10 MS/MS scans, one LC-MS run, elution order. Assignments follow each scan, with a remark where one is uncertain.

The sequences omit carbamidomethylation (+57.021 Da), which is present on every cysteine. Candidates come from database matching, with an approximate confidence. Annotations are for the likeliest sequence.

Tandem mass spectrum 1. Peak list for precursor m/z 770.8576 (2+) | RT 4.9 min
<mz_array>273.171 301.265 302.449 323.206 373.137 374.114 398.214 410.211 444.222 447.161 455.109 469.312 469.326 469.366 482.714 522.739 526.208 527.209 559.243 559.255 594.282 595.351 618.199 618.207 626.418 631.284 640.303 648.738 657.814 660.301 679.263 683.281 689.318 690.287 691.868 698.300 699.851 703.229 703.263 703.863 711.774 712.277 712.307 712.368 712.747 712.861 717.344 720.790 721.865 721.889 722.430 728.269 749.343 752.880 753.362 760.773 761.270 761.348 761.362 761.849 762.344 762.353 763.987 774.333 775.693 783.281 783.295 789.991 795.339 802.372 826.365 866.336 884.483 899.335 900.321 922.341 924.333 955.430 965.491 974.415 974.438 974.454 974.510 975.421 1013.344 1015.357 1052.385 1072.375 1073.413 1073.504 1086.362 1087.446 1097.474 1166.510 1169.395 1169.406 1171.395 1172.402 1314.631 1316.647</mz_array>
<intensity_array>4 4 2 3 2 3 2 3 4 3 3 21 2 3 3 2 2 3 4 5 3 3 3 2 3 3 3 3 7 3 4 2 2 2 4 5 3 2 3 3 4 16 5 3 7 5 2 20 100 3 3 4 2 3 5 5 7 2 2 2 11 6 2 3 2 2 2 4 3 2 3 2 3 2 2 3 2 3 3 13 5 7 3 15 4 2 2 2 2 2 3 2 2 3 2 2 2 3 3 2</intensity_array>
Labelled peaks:
precursor-H3PO4²⁺: 721.87
y4: 469.31
b10-H3PO4: 974.42
precursor-NH3²⁺: 762.34
y7-H2O: 762.35
b5: 559.24
b4: 444.22
y9-H3PO4: 884.48
y6-H3PO4: 595.35
internal-PPK: 323.21
b6: 660.30
precursor-H2O²⁺: 761.85
b10: 1072.38
y10: 1097.47
b7: 761.35
Matches:
1. RASEDTTSGS[+79.9663]PPKK: 0.70
2. RASEDTTS[+79.9663]GSPPKK: 0.15
The site of the modification is ambiguous.

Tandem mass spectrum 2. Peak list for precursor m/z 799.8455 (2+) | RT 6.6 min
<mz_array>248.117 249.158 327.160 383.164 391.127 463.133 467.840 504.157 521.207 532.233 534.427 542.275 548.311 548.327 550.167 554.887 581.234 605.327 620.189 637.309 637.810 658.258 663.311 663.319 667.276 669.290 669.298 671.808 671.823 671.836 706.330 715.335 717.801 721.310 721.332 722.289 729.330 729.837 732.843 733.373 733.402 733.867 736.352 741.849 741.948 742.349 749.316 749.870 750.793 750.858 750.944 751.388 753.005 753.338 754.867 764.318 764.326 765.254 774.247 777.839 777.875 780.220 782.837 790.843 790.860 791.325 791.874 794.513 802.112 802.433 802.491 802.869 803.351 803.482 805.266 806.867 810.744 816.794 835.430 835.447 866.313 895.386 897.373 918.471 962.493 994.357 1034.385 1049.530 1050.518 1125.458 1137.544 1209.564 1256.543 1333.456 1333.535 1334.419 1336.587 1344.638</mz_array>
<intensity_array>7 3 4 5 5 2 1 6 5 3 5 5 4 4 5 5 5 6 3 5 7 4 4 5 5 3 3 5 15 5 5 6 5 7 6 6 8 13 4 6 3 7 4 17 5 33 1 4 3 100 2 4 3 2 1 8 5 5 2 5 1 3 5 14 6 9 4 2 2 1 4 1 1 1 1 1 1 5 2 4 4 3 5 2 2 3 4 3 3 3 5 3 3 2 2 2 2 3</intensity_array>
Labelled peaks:
precursor-H3PO4²⁺: 750.86
y14-H3PO4²⁺: 671.82
precursor-H2O²⁺: 790.84
precursor-NH3²⁺: 791.33
y13²⁺+i: 637.81
y7: 605.33
y15-H3PO4²⁺: 715.34
y8: 733.37
y13²⁺: 637.31
b7: 765.25
b5: 550.17
b7-H3PO4: 667.28
y15²⁺: 764.33
y6: 548.31
b8: 866.31
y11: 1049.53
b9: 994.36
b14-H2O: 1333.54
b4: 463.13
y10: 962.49
Matches:
1. ASS[+79.9663]HSSQTQGGGSVTK: 0.70
2. ASSHS[+79.9663]SQTQGGGSVTK: 0.25
The site of the modification is ambiguous.

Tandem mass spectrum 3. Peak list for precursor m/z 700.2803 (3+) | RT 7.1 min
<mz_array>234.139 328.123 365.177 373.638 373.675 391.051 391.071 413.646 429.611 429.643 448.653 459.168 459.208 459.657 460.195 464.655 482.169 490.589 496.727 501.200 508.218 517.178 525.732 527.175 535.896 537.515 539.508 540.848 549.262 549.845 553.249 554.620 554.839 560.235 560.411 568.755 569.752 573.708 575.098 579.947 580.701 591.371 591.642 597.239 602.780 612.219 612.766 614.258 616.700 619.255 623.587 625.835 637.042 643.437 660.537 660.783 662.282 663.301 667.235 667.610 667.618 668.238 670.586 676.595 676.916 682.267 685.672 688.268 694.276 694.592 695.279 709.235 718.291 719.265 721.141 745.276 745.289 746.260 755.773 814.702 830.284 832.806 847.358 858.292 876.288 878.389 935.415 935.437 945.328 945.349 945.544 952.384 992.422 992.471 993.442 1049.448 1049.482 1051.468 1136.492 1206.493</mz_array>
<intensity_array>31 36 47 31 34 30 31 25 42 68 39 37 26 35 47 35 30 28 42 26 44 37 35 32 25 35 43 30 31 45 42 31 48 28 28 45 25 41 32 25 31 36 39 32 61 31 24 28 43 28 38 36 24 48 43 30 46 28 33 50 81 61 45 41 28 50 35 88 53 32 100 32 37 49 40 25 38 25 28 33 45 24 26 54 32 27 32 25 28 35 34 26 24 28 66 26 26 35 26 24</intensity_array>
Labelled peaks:
precursor-H3PO4³⁺: 667.62
b8-H2O²⁺: 429.64
b14²⁺: 668.24
b8-H2O: 858.29
precursor-H2O³⁺: 694.28
y12²⁺: 568.76
y10²⁺: 496.73
b12-H2O²⁺: 573.71
b10-NH3²⁺: 517.18
y7-H2O²⁺: 373.68
b8: 876.29
y9: 935.42
precursor-NH3³⁺: 694.59
y5: 549.26
b9²⁺: 482.17
b14-H3PO4²⁺: 619.26
b9-H2O: 945.33
y12-NH3²⁺: 560.24
y6: 663.30
y8: 878.39
b5-H3PO4: 459.21
b10-H3PO4: 952.38
y11: 1049.45
y12: 1136.49
y10: 992.42
y13-NH3: 1206.49
b17²⁺: 832.81
Matches:
1. KM[+15.9949]S[+79.9663]GGSTMSSGGGNTNNSNSK: 0.45
2. KM[+15.9949]SGGS[+79.9663]TMSSGGGNTNNSNSK: 0.35
3. KMS[+79.9663]GGSTM[+15.9949]SSGGGNTNNSNSK: 0.15
The site of the modification is ambiguous.

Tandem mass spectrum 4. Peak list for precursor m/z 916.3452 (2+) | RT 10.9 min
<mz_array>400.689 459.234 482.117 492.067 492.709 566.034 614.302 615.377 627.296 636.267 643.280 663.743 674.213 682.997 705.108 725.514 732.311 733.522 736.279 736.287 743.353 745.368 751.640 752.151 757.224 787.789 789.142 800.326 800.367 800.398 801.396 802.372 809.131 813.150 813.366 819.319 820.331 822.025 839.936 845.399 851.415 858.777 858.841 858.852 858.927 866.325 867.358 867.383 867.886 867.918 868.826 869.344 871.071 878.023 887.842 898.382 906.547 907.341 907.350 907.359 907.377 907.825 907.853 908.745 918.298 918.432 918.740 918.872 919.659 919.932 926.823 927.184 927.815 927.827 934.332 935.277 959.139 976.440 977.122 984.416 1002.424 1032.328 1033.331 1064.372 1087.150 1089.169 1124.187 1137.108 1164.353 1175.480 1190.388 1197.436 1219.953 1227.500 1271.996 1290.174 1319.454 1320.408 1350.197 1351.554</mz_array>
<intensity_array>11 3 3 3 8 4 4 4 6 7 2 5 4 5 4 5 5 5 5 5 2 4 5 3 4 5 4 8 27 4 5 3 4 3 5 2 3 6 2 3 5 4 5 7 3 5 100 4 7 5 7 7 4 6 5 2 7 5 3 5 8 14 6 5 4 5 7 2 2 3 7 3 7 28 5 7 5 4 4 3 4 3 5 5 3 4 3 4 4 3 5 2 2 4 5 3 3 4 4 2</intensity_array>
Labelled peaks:
precursor-H3PO4²⁺: 867.36
y7: 800.37
precursor-NH3²⁺: 907.83
y7²⁺: 400.69
y9-H3PO4²⁺: 492.71
b5: 636.27
precursor-H2O²⁺: 907.34
y13-H3PO4²⁺: 736.29
y9-H2O: 1064.37
b8-H3PO4: 934.33
y5: 614.30
y11-H3PO4: 1227.50
y9-H3PO4: 984.42
b11: 1319.45
b8: 1032.33
b7-H3PO4: 819.32
y6: 743.35
y8-NH3: 898.38
Matches:
1. YVDEENS[+79.9663]DGETSNHR: 0.99
Theoretical neutral mass: 1830.6694 Da | Precursor error: +3.5 ppm | Cleavages seen: 5 of 14

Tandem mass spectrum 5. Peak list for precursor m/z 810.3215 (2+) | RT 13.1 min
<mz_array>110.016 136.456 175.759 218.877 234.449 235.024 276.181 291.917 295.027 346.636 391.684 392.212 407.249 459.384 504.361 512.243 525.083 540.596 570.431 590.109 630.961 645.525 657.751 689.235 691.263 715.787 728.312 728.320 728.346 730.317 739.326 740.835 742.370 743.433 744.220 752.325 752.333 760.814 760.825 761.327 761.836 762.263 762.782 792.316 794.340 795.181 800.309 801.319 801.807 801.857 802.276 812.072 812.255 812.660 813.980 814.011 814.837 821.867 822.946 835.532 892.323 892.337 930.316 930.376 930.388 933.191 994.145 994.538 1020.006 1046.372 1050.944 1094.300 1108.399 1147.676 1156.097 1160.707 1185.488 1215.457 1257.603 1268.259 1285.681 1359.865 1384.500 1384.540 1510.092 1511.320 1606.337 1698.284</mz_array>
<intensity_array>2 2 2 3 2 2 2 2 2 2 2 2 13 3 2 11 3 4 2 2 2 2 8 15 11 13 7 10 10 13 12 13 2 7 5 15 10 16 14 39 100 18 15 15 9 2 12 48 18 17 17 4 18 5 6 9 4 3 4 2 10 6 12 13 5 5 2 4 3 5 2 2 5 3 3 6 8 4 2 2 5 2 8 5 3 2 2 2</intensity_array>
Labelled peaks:
precursor-H2O²⁺: 801.32
precursor-H3PO4²⁺: 761.33
precursor-NH3²⁺: 801.81
y8: 930.38
y4: 512.24
b8: 892.32
y6: 728.32
b8-H3PO4: 794.34
b10: 1108.40
Matches:
1. HVTS[+79.9663]NASDSESSYR: 0.40
2. HVT[+79.9663]SNASDSESSYR: 0.15
The site of the modification is ambiguous.

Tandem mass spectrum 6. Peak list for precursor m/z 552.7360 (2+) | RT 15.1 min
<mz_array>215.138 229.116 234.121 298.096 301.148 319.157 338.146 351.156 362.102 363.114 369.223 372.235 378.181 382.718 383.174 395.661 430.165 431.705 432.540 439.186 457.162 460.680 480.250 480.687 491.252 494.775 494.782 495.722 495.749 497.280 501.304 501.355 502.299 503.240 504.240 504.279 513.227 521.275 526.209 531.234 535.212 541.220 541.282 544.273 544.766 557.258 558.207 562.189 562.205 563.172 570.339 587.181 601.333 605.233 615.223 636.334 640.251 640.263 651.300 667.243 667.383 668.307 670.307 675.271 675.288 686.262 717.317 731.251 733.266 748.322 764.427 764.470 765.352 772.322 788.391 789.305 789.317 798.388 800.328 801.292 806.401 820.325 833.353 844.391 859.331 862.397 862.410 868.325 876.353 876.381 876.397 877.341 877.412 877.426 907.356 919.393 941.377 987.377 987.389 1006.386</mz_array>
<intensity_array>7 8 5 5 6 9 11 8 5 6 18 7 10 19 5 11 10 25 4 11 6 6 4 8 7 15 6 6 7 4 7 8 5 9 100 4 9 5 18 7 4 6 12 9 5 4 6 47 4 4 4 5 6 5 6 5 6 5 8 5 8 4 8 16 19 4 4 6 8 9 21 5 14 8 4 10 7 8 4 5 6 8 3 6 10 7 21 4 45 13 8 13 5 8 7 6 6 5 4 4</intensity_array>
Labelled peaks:
y4: 562.19
y7: 876.35
y5: 675.27
y5²⁺: 338.15
y7-NH3²⁺: 430.17
y7-NH3: 859.33
y3: 319.16
b2: 229.12
y6: 789.32
y3-H2O: 301.15
Matches:
1. EVSNIY[+79.9663]GDK: 0.99
Theoretical neutral mass: 1103.4536 Da | Precursor error: +3.5 ppm | Cleavages seen: 5 of 8

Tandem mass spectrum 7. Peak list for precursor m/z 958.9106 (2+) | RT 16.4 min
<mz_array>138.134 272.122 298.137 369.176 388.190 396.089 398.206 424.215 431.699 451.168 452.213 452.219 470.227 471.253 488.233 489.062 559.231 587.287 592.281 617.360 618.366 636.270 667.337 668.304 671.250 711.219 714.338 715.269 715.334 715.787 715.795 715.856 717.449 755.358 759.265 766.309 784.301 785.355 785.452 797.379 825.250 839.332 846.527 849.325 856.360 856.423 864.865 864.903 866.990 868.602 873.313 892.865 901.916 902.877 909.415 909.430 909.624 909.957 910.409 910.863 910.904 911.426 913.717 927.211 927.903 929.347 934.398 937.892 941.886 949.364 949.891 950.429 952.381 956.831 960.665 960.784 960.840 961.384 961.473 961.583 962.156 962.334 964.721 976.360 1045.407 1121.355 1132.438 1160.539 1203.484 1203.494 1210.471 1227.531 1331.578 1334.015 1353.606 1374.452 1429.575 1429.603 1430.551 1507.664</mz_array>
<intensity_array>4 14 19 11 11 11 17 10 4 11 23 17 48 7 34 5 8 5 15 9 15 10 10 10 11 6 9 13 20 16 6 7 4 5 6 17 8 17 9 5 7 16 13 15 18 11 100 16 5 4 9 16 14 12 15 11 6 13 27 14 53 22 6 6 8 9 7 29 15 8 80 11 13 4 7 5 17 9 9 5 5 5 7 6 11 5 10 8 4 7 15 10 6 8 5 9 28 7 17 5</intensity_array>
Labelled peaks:
precursor-H2O²⁺: 949.89
y4-NH3: 488.23
y5: 592.28
y12: 1429.60
b8-H2O: 976.36
Matches:
1. QETELS[+79.9663]PEMISSGSWR: 0.30
2. TSPTTPEASATNS[+79.9663]PCTSK: 0.20
3. QETELSPEMIS[+79.9663]SGSWR: 0.10

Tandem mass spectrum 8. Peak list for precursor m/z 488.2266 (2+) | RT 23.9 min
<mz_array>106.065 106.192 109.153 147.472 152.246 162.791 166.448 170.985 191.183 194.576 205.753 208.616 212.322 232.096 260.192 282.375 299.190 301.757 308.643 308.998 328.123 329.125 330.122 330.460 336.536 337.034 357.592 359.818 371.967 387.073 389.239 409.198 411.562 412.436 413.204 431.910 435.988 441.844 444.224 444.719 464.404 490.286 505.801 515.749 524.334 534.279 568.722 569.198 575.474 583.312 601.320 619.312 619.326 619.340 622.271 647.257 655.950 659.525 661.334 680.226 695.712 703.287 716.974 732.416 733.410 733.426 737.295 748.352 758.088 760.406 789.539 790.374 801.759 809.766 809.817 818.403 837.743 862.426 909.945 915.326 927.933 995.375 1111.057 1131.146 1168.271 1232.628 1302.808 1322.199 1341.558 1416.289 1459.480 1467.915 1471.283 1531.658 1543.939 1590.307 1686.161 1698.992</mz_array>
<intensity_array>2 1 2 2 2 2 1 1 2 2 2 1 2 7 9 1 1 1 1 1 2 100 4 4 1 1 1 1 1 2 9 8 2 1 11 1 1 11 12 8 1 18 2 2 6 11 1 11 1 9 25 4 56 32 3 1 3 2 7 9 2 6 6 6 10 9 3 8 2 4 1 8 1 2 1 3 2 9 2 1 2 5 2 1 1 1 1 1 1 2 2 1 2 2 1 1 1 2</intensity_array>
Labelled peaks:
a2: 329.13
y5: 619.33
y5-H2O: 601.32
y4: 490.29
b4-H2O: 569.20
y3: 389.24
y2: 260.19
y6: 732.42
Matches:
1. Y[+79.9663]IETELK: 0.99
Theoretical neutral mass: 974.4362 Da | Precursor error: +2.5 ppm | Cleavages seen: 5 of 6

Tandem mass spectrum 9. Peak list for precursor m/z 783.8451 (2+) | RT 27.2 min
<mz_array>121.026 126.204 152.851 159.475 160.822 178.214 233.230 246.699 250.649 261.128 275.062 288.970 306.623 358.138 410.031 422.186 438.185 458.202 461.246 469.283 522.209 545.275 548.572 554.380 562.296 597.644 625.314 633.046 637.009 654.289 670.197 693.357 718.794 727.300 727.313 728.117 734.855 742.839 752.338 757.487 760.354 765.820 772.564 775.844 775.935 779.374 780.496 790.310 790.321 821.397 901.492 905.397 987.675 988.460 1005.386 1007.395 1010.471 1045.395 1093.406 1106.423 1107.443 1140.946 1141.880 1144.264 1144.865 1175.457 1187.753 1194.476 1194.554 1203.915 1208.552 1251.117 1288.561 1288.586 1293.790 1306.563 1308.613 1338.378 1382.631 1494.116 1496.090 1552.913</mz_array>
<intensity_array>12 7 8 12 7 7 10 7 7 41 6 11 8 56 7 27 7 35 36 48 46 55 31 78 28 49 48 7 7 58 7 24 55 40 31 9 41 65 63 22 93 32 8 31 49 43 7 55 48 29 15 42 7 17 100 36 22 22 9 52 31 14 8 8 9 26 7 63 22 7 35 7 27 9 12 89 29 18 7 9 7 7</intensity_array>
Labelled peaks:
y8: 1005.39
b7-H2O: 760.35
y11: 1306.56
y12-NH3²⁺: 718.79
y9: 1106.42
precursor-H3PO4²⁺: 734.86
b2: 261.13
y12²⁺: 727.30
b4: 461.25
b5: 562.30
y11-H2O: 1288.56
y10-H2O: 1175.46
Matches:
1. LM[+15.9949]LSTSEY[+79.9663]SQSPK: 0.85
Theoretical neutral mass: 1565.6684 Da | Precursor error: +4.6 ppm | Cleavages seen: 4 of 12

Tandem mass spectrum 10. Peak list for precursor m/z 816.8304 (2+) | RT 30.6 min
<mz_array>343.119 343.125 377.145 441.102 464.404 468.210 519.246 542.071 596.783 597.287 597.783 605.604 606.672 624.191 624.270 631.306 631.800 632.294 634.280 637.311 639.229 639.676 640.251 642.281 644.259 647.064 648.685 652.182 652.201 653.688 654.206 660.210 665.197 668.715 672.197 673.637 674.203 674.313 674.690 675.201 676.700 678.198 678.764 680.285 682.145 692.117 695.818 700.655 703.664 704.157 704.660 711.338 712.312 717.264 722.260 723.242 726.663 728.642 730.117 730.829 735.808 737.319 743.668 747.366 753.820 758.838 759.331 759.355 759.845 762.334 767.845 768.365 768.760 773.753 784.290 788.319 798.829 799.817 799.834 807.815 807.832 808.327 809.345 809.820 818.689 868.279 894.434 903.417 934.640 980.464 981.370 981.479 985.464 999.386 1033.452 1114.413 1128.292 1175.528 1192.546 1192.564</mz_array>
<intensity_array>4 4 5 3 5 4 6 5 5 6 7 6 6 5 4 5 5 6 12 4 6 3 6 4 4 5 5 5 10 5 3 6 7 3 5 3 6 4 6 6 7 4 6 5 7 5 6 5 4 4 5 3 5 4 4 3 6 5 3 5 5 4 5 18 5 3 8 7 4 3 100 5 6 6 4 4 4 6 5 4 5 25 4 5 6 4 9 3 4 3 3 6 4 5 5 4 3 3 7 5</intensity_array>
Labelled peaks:
precursor-H3PO4²⁺: 767.85
precursor-NH3²⁺: 808.33
y6: 747.37
y5: 634.28
b6: 652.20
y7: 894.43
y8: 981.48
y10²⁺+i: 597.29
y12-H3PO4²⁺: 695.82
y10²⁺: 596.78
b9: 999.39
y11²⁺: 680.29
y10: 1192.56
precursor-H2O²⁺: 807.83
y12-H2O²⁺: 735.81
y13²⁺: 788.32
b8-H2O: 868.28
b4-H3PO4: 343.13
internal-PNSFLD: 674.31
b10: 1114.41
b4: 441.10
b9-H2O: 981.37
y10-NH3: 1175.53
Matches:
1. GSES[+79.9663]PNSFLDQESR: 0.99
Theoretical neutral mass: 1631.6465 Da | Precursor error: -0.1 ppm | Cleavages seen: 8 of 13

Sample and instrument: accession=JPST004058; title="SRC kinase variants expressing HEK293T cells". This one is from Homo sapiens. Conditions of this sample: strain: HEK293T; material: cell lysate; extract: TiO2 phosphopeptide enrichment. Proteins were proteolysed with trypsin.